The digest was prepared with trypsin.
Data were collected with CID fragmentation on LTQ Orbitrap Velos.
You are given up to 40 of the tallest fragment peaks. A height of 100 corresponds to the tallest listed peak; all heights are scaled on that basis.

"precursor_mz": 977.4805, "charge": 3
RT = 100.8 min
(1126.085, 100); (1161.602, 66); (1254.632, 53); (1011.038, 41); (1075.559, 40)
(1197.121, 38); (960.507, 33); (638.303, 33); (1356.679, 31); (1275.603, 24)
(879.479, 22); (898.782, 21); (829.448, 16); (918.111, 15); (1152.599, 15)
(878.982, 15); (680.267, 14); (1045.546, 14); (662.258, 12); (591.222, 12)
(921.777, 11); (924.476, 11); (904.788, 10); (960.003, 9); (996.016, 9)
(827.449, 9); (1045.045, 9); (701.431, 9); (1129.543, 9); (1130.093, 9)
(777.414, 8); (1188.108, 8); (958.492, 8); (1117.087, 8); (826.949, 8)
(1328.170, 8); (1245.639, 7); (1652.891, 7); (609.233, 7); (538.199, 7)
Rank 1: SMGFDAATETYVDMIQAGIIDPTKVTR (fairly high)
Precursor mass error: -0.2 ppm | Explained intensity: 73% | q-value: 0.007 | Measured neutral mass: 2929.420 Da | Order taken from the database: S1-M2, D13-D21, P22-R27
Annotation: 538.199 b5, 591.222 b6-H2O, 609.233 b6, 662.258 b7-H2O, 680.267 b7, 701.431 y6, 829.448 y15²⁺, 878.982 y16²⁺, 879.479 y16²⁺+i, 904.788 y25³⁺, 960.507 y17²⁺, 1011.038 y18²⁺, 1075.559 y19²⁺, 1117.087 y20-H2O²⁺, 1126.085 y20²⁺, 1152.599 y21-H2O²⁺, 1161.602 y21²⁺, 1188.108 y22-H2O²⁺, 1197.121 y22²⁺, 1245.639 y23-H2O²⁺, 1254.632 y23²⁺, 1328.170 y24²⁺, 1356.679 y25²⁺